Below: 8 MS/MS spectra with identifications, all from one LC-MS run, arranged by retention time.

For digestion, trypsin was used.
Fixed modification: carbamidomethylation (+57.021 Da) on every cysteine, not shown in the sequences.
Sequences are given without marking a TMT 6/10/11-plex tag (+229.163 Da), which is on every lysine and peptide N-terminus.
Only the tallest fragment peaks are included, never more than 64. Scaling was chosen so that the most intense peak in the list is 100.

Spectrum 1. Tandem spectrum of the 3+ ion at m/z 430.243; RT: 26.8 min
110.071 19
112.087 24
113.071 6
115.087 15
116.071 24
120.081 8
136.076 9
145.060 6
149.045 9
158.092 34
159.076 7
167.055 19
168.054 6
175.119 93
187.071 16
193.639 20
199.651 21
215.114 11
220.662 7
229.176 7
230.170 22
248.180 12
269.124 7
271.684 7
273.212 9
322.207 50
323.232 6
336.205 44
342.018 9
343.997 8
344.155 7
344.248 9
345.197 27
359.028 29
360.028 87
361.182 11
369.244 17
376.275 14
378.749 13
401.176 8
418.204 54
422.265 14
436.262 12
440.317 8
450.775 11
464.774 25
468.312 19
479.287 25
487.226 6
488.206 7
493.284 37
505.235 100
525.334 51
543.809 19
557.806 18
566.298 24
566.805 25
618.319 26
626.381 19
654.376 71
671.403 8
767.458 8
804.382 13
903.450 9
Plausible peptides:
1. RVGELSGGER (0.99)
Matched peaks: 505.24 = y5+; 175.12 = y1+; 654.38 = b4-NH3+; 418.20 = y4+; 525.33 = b3-NH3+; 336.21 = b4++; 493.28 = b8++; 158.09 = y1-NH3+; 618.32 = y6+; 464.77 = b7++; 112.09 = immonium R-NH3; 230.17 = intact tag; 193.64 = b1++; 468.31 = b2-NH3+; 557.81 = b9++; 187.07 = int. GE; 804.38 = y8+; 436.26 = b6++; 361.18 = y3+; 903.45 = y9+; 401.18 = y4-NH3+; 671.40 = b4+; 767.46 = b5-NH3+; 488.21 = y5-NH3+; 344.16 = y3-NH3+; 159.08 = int. GE-CO; 271.68 = b3++; 487.23 = y5-H2O+; 145.06 = int. SG

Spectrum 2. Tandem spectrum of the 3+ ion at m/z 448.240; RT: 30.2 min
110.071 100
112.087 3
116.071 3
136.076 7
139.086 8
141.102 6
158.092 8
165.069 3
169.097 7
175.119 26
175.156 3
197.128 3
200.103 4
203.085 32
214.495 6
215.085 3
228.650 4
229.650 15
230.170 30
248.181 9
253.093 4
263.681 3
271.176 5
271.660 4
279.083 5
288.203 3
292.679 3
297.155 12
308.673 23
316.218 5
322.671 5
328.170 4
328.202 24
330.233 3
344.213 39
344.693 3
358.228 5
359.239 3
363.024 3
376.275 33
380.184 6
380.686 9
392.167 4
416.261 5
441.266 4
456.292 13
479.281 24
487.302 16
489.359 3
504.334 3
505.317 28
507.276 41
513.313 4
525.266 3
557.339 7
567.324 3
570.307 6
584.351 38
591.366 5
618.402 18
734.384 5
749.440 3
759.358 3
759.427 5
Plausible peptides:
1. NYHDPAQLR (0.99)
Matched peaks: 110.07 = immonium H; 507.28 = b2+; 344.21 = b1+; 584.35 = y5+; 230.17 = intact tag; 175.12 = y1+; 479.28 = a2+; 487.30 = y4+; 297.16 = int. PAQ; 158.09 = y1-NH3+; 136.08 = immonium Y; 169.10 = int. PA; 380.18 = b4++; 141.10 = int. PA-CO; 322.67 = b3++; 416.26 = y3+; 316.22 = a1+; 271.18 = y2-NH3+; 253.09 = int. HD; 200.10 = int. AQ; 288.20 = y2+; 567.32 = y5-NH3+; 112.09 = immonium R-NH3; 759.36 = b4+; 292.68 = y5++

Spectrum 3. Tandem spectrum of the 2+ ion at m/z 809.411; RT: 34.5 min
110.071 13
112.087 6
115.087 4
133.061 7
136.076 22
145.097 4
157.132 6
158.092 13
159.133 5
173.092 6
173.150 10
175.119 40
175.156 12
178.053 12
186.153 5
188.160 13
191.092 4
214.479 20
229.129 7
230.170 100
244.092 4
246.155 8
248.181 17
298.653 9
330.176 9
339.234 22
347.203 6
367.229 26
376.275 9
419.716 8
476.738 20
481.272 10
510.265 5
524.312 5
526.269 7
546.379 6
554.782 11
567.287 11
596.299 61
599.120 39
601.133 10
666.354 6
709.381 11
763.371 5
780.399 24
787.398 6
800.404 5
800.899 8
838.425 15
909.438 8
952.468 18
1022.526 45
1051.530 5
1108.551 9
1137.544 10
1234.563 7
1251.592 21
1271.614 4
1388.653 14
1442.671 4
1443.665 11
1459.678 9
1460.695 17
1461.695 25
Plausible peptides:
1. HNDLENVGYTAR (0.99)
Matched peaks: 230.17 = intact tag; 596.30 = b3+; 1022.53 = y9+; 175.12 = y1+; 367.23 = b1+; 780.40 = y7+; 136.08 = immonium Y; 339.23 = a1+; 1251.59 = y11+; 476.74 = b6++; 952.47 = b6+; 838.43 = b5+; 158.09 = y1-NH3+; 110.07 = immonium H; 709.38 = b4+; 554.78 = b8++; 567.29 = y5+; 481.27 = b2+; 1137.54 = y10+; 1108.55 = b8+; 330.18 = y3-NH3+; 246.16 = y2+; 909.44 = y8+; 800.90 = parent-NH3++; 229.13 = y2-NH3+; 526.27 = b7++; 1234.56 = y11-NH3+; 347.20 = y3+; 666.35 = y6+; 173.09 = int. TA; 112.09 = immonium R-NH3; 800.40 = parent-H2O++; 1051.53 = b7+; 510.27 = y4+; 763.37 = y7-NH3+; 244.09 = int. EN; 145.10 = int. TA-CO; 1271.61 = b9+

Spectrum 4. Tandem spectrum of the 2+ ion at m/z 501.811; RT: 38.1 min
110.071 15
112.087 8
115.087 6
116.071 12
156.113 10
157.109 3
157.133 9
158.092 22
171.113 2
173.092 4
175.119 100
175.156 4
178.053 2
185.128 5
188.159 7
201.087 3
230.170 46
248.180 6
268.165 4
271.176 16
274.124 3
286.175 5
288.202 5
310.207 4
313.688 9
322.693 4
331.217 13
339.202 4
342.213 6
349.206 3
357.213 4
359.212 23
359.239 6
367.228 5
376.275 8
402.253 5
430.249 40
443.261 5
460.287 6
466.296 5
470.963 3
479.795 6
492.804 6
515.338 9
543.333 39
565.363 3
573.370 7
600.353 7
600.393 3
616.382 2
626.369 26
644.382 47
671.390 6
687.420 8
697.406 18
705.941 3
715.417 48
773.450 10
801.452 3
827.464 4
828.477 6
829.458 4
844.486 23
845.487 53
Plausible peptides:
1. EAITAIR (0.99)
Matched peaks: 175.12 = y1+; 715.42 = b5+; 644.38 = b4+; 230.17 = intact tag; 430.25 = b2+; 543.33 = b3+; 626.37 = b4-H2O+; 359.21 = b1+; 158.09 = y1-NH3+; 697.41 = b5-H2O+; 271.18 = y2-NH3+; 331.22 = a1+; 157.13 = int. AI-CO; 515.34 = a3+; 112.09 = immonium R-NH3; 687.42 = a5+; 573.37 = y5+; 460.29 = y4+; 342.21 = y3-NH3+; 359.24 = y3+; 492.80 = parent-H2O++; 443.26 = y4-NH3+; 286.18 = int. AIT; 185.13 = int. AI; 402.25 = a2+; 288.20 = y2+; 357.21 = int. AITA; 268.17 = int. AIT-H2O; 173.09 = int. TA; 157.11 = y1-H2O+; 616.38 = a4+

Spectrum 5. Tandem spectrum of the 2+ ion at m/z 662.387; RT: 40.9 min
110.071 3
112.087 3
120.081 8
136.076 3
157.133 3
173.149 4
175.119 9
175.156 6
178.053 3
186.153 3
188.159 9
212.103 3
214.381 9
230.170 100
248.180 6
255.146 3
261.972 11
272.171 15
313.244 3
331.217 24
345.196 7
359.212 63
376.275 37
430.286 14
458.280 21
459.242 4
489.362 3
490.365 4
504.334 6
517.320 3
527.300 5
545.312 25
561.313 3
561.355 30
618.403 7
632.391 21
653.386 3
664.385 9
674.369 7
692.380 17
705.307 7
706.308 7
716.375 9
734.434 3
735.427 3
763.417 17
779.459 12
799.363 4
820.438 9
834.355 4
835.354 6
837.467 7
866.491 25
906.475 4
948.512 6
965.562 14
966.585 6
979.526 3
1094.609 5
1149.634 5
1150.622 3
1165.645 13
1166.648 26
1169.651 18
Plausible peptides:
1. EVSFAGQK (0.99)
Matched peaks: 230.17 = intact tag; 359.21 = b1+; 376.28 = y1+; 561.36 = y3+; 866.49 = y6+; 545.31 = b3+; 331.22 = a1+; 458.28 = b2+; 632.39 = y4+; 763.42 = b5+; 692.38 = b4+; 965.56 = y7+; 430.29 = a2+; 779.46 = y5+; 820.44 = b6+; 664.39 = a4+; 120.08 = immonium F; 674.37 = b4-H2O+; 504.33 = y2+; 527.30 = b3-H2O+; 735.43 = a5+; 653.39 = parent-H2O++; 517.32 = a3+

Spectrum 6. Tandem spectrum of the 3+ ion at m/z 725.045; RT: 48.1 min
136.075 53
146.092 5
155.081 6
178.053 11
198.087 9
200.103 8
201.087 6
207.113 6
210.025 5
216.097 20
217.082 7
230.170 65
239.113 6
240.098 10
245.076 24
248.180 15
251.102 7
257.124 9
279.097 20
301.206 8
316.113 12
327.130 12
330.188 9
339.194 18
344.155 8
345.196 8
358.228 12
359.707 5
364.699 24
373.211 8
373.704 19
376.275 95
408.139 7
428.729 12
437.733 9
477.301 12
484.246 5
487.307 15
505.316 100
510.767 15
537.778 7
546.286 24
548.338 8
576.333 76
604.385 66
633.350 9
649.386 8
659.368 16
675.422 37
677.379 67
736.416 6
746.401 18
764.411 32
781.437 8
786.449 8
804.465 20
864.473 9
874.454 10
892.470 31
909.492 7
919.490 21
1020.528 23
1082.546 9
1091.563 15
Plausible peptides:
1. AGFATSQQAYDEAVEK (0.99)
Matched peaks: 505.32 = y2+; 376.28 = y1+; 576.33 = b4+; 677.38 = b5+; 604.39 = y3+; 230.17 = intact tag; 136.08 = immonium Y; 675.42 = y4+; 764.41 = b6+; 892.47 = b7+; 245.08 = int. DE; 1020.53 = b8+; 919.49 = y6+; 804.47 = y5+; 279.10 = int. YD; 216.10 = int. SQ; 746.40 = b6-H2O+; 659.37 = b5-H2O+; 487.31 = y2-H2O+; 1091.56 = b9+; 358.23 = b2+; 477.30 = a3+; 316.11 = int. DEA; 874.45 = b7-H2O+; 1082.55 = y7+; 864.47 = a7+; 257.12 = int. QQ; 198.09 = int. SQ-H2O; 200.10 = int. QA; 301.21 = b1+; 548.34 = a4+; 786.45 = y5-H2O+; 344.16 = int. SQQ; 649.39 = a5+; 217.08 = int. DE-CO; 251.10 = int. YD-CO; 408.14 = int. YDE; 736.42 = a6+; 201.09 = int. EA

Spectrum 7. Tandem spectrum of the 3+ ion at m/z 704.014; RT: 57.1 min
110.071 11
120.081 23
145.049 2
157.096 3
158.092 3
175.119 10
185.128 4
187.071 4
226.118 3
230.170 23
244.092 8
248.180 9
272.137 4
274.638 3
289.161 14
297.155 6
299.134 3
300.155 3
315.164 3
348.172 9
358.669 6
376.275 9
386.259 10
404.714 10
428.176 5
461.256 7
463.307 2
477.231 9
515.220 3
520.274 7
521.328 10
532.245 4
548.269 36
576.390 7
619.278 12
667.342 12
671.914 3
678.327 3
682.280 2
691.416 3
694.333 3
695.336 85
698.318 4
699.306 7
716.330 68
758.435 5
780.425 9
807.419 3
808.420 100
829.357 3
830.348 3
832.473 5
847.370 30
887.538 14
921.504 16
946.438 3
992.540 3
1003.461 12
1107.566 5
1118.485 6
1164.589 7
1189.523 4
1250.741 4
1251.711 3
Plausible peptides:
1. SCAFLIADGVMPSNENR (0.99)
Matched peaks: 808.42 = b5+; 695.34 = b4+; 716.33 = y6+; 548.27 = b3+; 847.37 = y7+; 230.17 = intact tag; 120.08 = immonium F; 921.50 = b6+; 289.16 = y2+; 1003.46 = y9+; 667.34 = a4+; 619.28 = y5+; 175.12 = y1+; 780.43 = a5+; 477.23 = b2+; 244.09 = int. NE; 520.27 = a3+; 699.31 = y6-NH3+; 1164.59 = b9+; 358.67 = y6++; 1118.49 = y10+; 1107.57 = b8+; 428.18 = int. PSNE; 532.25 = y4+; 1189.52 = y11+; 272.14 = y2-NH3+; 187.07 = int. AD; 185.13 = int. IA; 698.32 = y6-H2O+; 946.44 = y8+; 515.22 = y4-NH3+; 300.16 = int. IAD; 158.09 = y1-NH3+; 830.35 = y7-NH3+; 992.54 = b7+; 299.13 = int. PSN; 157.10 = int. GV; 829.36 = y7-H2O+

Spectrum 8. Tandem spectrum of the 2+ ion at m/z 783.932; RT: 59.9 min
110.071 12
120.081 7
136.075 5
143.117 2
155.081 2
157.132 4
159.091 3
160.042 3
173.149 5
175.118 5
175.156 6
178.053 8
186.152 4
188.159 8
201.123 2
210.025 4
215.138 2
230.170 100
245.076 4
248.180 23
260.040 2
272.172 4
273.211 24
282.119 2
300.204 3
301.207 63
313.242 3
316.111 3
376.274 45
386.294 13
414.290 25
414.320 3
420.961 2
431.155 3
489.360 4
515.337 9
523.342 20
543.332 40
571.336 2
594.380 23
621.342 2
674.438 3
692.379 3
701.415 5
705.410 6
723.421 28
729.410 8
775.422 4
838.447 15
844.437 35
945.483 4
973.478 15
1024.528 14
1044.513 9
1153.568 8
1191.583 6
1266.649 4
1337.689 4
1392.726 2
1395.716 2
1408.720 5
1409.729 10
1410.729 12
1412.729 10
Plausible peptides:
1. AIEWDEAFK (0.99)
Matched peaks: 230.17 = intact tag; 301.21 = b1+; 376.27 = y1+; 543.33 = b3+; 844.44 = b5+; 723.42 = y4+; 414.29 = b2+; 273.21 = a1+; 594.38 = y3+; 523.34 = y2+; 973.48 = b6+; 838.45 = y5+; 1024.53 = y6+; 386.29 = a2+; 1044.51 = b7+; 515.34 = a3+; 1153.57 = y7+; 729.41 = b4+; 120.08 = immonium F; 1191.58 = b8+; 705.41 = y4-H2O+; 701.42 = a4+; 945.48 = a6+; 245.08 = int. DE; 775.42 = parent-NH3++; 1266.65 = y8+; 431.16 = int. EWD; 159.09 = immonium W; 316.11 = int. DEA